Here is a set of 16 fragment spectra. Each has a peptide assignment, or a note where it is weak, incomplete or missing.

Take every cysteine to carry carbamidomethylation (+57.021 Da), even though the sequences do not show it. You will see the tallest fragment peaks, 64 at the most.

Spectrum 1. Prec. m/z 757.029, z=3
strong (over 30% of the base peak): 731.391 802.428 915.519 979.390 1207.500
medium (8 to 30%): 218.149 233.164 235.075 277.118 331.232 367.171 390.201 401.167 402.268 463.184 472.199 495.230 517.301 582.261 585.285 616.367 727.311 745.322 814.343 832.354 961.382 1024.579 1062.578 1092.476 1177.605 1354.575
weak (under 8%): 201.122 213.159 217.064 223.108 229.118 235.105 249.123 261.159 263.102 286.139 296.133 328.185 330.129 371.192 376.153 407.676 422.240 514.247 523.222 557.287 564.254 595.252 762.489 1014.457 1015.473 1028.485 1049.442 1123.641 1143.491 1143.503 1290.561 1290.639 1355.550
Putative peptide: SAHAQSYSM(+15.99)LDFLADVDALAK, 99%
Formula: C99H153N25O34S
Measured neutral mass: 2268.065 Da
Interpreted peaks: y2-17 = 201.122; internal SM(+15.99)-18 = 217.064; y2 = 218.149; internal LD = 229.118; internal FL-28 = 233.164; internal SM(+15.99) = 235.075; internal DF-28 = 235.105; internal FL = 261.159; internal DF = 263.102; internal ADV = 286.139; b3 = 296.133; internal DVD = 330.129; y3 = 331.232; b4 = 367.171; internal DALA = 371.192; internal M(+15.99)LD = 376.153; internal ADVD = 401.167; y4 = 402.268; b8-18(2+) = 407.676; internal SM(+15.99)LD = 463.184; b5 = 495.230; y5 = 517.301; internal M(+15.99)LDF = 523.222; b6-18 = 564.254; b6 = 582.261; b11-18(2+) = 595.252; y6 = 616.367; b7-18 = 727.311; y7 = 731.391; b7 = 745.322; y8 = 802.428; b8-18 = 814.343; b8 = 832.354; y9 = 915.519; b9-18 = 961.382; b9 = 979.390; y10 = 1062.578; b10 = 1092.476; b11-64 = 1143.503; y11 = 1177.605; b11 = 1207.500; b12 = 1354.575

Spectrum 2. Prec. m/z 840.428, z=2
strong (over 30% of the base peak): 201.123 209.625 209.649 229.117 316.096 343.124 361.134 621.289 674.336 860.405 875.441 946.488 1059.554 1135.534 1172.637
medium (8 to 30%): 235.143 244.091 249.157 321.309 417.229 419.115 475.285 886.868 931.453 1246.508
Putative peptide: DSSAFLIAGEDVASAVK, 90%
Formula: C73H118N18O27
Measured neutral mass: 1678.841 Da
Interpreted peaks: b4-18 = 343.124; b4 = 361.134; y5 = 475.285; b6 = 621.289; y9 = 875.441; y10 = 946.488; y11 = 1059.554; y12 = 1172.637

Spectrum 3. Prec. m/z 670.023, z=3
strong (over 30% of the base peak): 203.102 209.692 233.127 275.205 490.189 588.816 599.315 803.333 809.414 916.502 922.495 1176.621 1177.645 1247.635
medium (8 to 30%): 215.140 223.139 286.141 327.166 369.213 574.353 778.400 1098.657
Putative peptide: TTTAATLTAPYNDLEAVKK, 90%
Formula: C88H146N22O31
Measured neutral mass: 2007.047 Da
Interpreted peaks: b2 = 203.102; y2 = 275.205; b3-18 = 286.141; internal PYND = 490.189; y5 = 574.353; y10(2+) = 588.816; y8 = 916.502; y10 = 1176.621

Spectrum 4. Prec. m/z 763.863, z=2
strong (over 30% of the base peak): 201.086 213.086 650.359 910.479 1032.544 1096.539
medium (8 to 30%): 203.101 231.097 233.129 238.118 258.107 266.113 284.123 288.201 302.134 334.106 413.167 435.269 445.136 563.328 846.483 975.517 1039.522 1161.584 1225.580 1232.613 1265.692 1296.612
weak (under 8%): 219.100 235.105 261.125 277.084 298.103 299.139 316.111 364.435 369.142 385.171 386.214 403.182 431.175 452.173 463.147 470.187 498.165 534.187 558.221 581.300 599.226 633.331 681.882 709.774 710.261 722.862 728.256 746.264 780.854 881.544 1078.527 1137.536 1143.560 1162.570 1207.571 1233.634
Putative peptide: ETAEGEM(+15.99)ISQFIR, 99%
Formula: C64H103N17O24S
Measured neutral mass: 1525.711 Da
Interpreted peaks: internal AE = 201.086; a2 = 203.101; b2-18 = 213.086; b2 = 231.097; internal M(+15.99)I-28 = 233.129; internal AEG = 258.107; internal M(+15.99)I = 261.125; internal EM(+15.99) = 277.084; b3-18 = 284.123; y2 = 288.201; internal EGE-18 = 298.103; b3 = 302.134; internal EGE = 316.111; internal GEM(+15.99) = 334.106; a4 = 403.182; b4-18 = 413.167; b4 = 431.175; y3 = 435.269; internal EGEM(+15.99) = 463.147; b5-18 = 470.187; y4 = 563.328; b6-18 = 599.226; y5-17 = 633.331; y5 = 650.359; b7-18 = 746.264; y7-64 = 846.483; y7 = 910.479; y8-64 = 975.517; y9-64 = 1032.544; y8 = 1039.522; y9-18 = 1078.527; y9 = 1096.539; y10-64 = 1161.584; y10-18 = 1207.571; y10 = 1225.580; y11-64 = 1232.613; y11 = 1296.612

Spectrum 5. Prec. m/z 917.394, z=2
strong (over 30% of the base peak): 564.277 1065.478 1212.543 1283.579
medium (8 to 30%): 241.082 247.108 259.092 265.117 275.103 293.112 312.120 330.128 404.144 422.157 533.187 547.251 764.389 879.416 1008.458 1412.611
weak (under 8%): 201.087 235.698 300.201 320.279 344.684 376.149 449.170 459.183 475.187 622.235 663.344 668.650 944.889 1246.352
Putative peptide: EYEEAFGEDTVPYER, 99%
Formula: C81H112N18O31
Measured neutral mass: 1832.773 Da
Interpreted peaks: internal EA = 201.087; internal EE-18 = 241.082; internal EE = 259.092; a2 = 265.117; b2-18 = 275.103; b2 = 293.112; internal EEA-18 = 312.120; internal EEA = 330.128; b3-18 = 404.144; b3 = 422.157; b4-18 = 533.187; y4-17 = 547.251; y4 = 564.277; b5 = 622.235; y5 = 663.344; y6 = 764.389; y7 = 879.416; y8 = 1008.458; y9 = 1065.478; y10 = 1212.543; y11 = 1283.579; y12 = 1412.611

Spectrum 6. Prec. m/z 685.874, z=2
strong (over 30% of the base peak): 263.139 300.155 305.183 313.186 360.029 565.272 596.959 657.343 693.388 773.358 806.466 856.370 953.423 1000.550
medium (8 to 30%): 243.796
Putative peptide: GIEAGHIFQLGTK, 90%
Formula: C62H99N17O18
Measured neutral mass: 1369.733 Da
Interpreted peaks: b3 = 300.155; y3 = 305.183; b6 = 565.272; y6 = 693.388; y7 = 806.466; y9 = 1000.550

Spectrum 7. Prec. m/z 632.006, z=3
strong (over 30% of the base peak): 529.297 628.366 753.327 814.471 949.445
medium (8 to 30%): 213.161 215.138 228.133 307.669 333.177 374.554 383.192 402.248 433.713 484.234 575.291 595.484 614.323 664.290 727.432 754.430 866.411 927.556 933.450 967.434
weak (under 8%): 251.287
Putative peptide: HRDTGADITLSVVPVGEK, 90%
Formula: C81H136N24O28
Measured neutral mass: 1892.996 Da
Interpreted peaks: internal IT = 215.138; y3 = 333.177; internal PVGE = 383.192; b8(2+) = 433.713; b9(2+) = 484.234; y5 = 529.297; b11-18(2+) = 575.291; y6 = 628.366; y7 = 727.432; b7 = 753.327; y8 = 814.471; b8 = 866.411; y9 = 927.556; b9-18 = 949.445

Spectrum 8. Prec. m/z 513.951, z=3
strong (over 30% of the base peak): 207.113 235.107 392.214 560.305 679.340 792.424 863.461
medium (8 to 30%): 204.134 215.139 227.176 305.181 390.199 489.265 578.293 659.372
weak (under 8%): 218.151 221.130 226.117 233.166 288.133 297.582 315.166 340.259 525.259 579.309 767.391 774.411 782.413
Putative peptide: EKPQIGEVVAVGEGK, 90%
Formula: C67H114N18O23
Measured neutral mass: 1538.831 Da
Interpreted peaks: y2 = 204.134; y3-18 = 315.166; y4 = 390.199; y5 = 489.265; y6 = 560.305; b5-17 = 579.309; y7 = 659.372; b8-18 = 863.461

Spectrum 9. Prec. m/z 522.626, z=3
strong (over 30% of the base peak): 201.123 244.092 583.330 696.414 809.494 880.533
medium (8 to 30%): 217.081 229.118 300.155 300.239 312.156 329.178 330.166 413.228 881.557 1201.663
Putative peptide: AGDLTDLALLGIHTR, 90%
Formula: C68H116N20O22
Measured neutral mass: 1564.856 Da
Interpreted peaks: internal DL-28 = 201.123; internal TD = 217.081; internal DL = 229.118; b3 = 244.092; internal DLA = 300.155; internal DLT-18 = 312.156; internal DLT = 330.166; y3 = 413.228; y5 = 583.330; y6 = 696.414; y7 = 809.494; y8 = 880.533

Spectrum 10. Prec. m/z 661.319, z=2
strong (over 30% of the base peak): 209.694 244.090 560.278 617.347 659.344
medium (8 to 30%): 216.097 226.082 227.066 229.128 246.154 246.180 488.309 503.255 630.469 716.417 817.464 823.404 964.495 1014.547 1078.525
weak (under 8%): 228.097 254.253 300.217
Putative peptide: DQNM(+15.99)TVEELVK, 99%
Formula: C54H92N14O22S
Measured neutral mass: 1320.623 Da
Interpreted peaks: a2 = 216.097; b2-18 = 226.082; b2-17 = 227.066; b2 = 244.090; y2 = 246.180; y4 = 488.309; y5 = 617.347; y6 = 716.417; y7 = 817.464; y8 = 964.495; y9-64 = 1014.547; y9 = 1078.525

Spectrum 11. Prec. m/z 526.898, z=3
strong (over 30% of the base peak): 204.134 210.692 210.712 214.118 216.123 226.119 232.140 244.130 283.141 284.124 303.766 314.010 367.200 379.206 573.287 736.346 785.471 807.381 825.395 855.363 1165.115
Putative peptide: FYQDM(+15.99)AAYGHFGR, 90%
Formula: C72H95N19O20S
Measured neutral mass: 1577.672 Da
Interpreted peaks: y2 = 232.140; a2 = 283.141; y3 = 379.206; y5 = 573.287; y6 = 736.346; y7 = 807.381

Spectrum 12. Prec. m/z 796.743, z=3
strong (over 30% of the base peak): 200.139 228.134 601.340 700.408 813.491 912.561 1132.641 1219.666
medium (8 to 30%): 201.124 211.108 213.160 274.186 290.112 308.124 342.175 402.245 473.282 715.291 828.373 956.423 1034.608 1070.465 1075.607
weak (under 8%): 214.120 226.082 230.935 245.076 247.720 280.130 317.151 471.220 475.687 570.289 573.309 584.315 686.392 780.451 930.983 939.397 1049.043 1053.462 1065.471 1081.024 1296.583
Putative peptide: NLNEEDLQNVSGYVLVQAQVR, 99%
Formula: C102H166N30O36
Measured neutral mass: 2387.207 Da
Interpreted peaks: a2 = 200.139; b2-17 = 211.108; internal VL = 213.160; internal NV = 214.120; b2 = 228.134; internal ED = 245.076; y2 = 274.186; internal SGY-18 = 290.112; internal SGY = 308.124; b3 = 342.175; y3 = 402.245; b4 = 471.220; y4 = 473.282; y5-17 = 584.315; y5 = 601.340; y6 = 700.408; b6 = 715.291; y7 = 813.491; b7 = 828.373; y8 = 912.561; b8-17 = 939.397; b8 = 956.423; b9 = 1070.465; y9 = 1075.607; y10 = 1132.641; y11 = 1219.666; b12-17 = 1296.583

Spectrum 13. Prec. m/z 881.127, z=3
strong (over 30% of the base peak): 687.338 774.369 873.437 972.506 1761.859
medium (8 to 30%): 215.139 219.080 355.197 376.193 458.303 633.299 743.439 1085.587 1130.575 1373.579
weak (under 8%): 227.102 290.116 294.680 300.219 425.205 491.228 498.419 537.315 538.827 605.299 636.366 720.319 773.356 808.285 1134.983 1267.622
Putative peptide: TLPEKVTVTQEDNTIVVSPVDNSR, 90%
Formula: C112H189N31O42
Measured neutral mass: 2640.359 Da
Interpreted peaks: b2 = 215.139; internal PE = 227.102; internal PEK = 355.197; y3 = 376.193; y6 = 687.338; y7 = 774.369; y8 = 873.437; y9 = 972.506; y10 = 1085.587

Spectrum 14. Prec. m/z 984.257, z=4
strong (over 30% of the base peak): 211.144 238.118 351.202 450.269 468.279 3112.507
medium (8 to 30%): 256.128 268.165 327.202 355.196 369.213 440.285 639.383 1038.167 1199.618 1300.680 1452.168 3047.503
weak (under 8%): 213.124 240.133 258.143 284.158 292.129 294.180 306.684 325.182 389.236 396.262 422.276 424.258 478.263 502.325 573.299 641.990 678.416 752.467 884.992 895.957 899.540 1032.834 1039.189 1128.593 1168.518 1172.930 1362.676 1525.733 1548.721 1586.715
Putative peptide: ASPVPIGTVPIYQALESVHGNM(+15.99)ENLTANDFLHIIEK, 90%
Formula: C176H277N45O55S
Measured neutral mass: 3932.999 Da
Interpreted peaks: internal PI = 211.144; b3-18 = 238.118; b3 = 256.128; y2-18 = 258.143; internal PIG = 268.165; internal SPV = 284.158; internal YQ = 292.129; internal PVP = 294.180; a4 = 327.202; b4 = 355.196; internal PIGT = 369.213; y3 = 389.236; y7(2+) = 450.269; internal PIGTV = 468.279; y4 = 502.325; internal PIYQA = 573.299; y5 = 639.383; y6 = 752.467; y7 = 899.540; y27(3+) = 1038.167; y9 = 1128.593; y10 = 1199.618; y11 = 1300.680; y27 = 3112.507

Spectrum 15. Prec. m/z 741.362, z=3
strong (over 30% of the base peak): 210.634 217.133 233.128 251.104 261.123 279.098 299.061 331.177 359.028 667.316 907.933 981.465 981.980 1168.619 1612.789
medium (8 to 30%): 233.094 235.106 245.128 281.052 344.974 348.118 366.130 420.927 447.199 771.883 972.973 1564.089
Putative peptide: unknown
Measured neutral mass: 2221.064 Da

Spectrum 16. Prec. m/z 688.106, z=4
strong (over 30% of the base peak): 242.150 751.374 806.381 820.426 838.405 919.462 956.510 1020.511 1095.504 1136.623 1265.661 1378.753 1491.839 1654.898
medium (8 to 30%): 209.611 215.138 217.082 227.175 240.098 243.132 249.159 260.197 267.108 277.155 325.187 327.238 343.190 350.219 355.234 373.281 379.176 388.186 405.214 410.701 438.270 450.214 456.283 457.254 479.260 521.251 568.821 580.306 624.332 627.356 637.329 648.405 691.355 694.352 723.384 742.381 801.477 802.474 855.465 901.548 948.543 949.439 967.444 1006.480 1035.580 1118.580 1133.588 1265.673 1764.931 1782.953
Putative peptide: VLHETGGGSEQYIIETSKGDQFLLK, 99%
Formula: C122H193N31O41
Measured neutral mass: 2748.395 Da
Interpreted peaks: internal IE-28 = 215.138; internal SE = 217.082; internal II = 227.175; internal IE = 243.132; internal YI-28 = 249.159; y2 = 260.197; internal HE = 267.108; internal YI = 277.155; b3 = 350.219; y3 = 373.281; internal QYI = 405.214; b9-18(2+) = 410.701; b4 = 479.260; y10(2+) = 568.821; b5 = 580.306; y11-18(2+) = 624.332; b6 = 637.329; y5 = 648.405; b7 = 694.352; b8 = 751.374; b9 = 838.405; y8 = 948.543; b10-18 = 949.439; y16(2+) = 956.510; b10 = 967.444; y9 = 1035.580; b11 = 1095.504; y10 = 1136.623; y11 = 1265.673; y12 = 1378.753; y13 = 1491.839; y14 = 1654.898; y15-18 = 1764.931; y15 = 1782.953

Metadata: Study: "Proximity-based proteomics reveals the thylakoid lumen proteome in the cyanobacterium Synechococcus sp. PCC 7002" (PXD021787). The study's record names Synechococcus sp. and Picosynechococcus sp. PCC 7002. APEX2 proximity labelling was used to map the thylakoid lumen proteome of the cyanobacterium Synechococcus sp. PCC 7002. Biotinylated proteins from cells expressing lumen-targeted PsbU-APEX2 were compared with those from cells expressing cytoplasmic GFP-APEX2 (two independent samples each) by label-free proteomics. The peptides result from digestion with trypsin. For these measurements the instrument was Q Exactive HF-X. Peaks come from MaxQuant's processed lists, in which most multiply charged fragments are given as 1+.